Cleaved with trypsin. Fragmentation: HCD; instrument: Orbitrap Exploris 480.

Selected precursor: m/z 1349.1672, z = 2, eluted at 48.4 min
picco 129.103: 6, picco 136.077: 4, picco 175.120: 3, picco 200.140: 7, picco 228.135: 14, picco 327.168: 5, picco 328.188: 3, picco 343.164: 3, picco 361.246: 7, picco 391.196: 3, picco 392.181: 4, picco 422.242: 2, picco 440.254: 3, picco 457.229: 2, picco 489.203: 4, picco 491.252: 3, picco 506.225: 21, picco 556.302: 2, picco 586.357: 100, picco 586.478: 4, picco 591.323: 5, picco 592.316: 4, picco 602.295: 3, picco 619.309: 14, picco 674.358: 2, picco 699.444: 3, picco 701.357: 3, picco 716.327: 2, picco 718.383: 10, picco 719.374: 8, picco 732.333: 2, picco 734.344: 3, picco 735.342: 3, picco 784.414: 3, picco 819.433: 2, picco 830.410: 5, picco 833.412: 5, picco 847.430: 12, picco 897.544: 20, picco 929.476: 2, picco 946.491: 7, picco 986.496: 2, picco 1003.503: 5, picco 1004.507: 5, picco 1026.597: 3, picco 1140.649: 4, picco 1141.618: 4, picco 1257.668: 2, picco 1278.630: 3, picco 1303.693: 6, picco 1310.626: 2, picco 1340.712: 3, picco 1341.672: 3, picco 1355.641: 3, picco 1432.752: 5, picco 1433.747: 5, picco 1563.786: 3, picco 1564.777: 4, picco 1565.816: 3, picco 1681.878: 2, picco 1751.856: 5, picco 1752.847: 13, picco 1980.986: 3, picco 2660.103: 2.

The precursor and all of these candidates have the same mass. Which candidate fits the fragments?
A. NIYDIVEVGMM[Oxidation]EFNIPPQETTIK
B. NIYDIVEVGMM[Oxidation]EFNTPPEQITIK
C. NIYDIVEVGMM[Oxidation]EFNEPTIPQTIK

(C)

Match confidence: probable
Alternative assignments: NIYDIVEVGM[Oxidation]MEFNEPTIPQTIK (unlikely)
What each peak is (top candidate):
361.25: y3
586.36: y5
699.44: y6
897.54: y8
1026.60: y9
1563.79: y13
1751.86: y15
228.14: b2
391.20: b3
506.23: b4
619.31: b5
718.38: b6
847.43: b7
946.49: b8
1003.50: b9
129.10: y1-H2O
489.20: b4-NH3
701.36: b6-NH3
929.48: b8-NH3
986.50: b9-NH3
200.14: a2
819.43: a7
327.17: int. PQT
328.19: int. DIV
392.18: int. IYD
440.25: int. TIPQ
457.23: int. DIVE
491.25: int. YDIV
136.08: immonium Y
1004.51: b9 isotope
1564.78: y13 isotope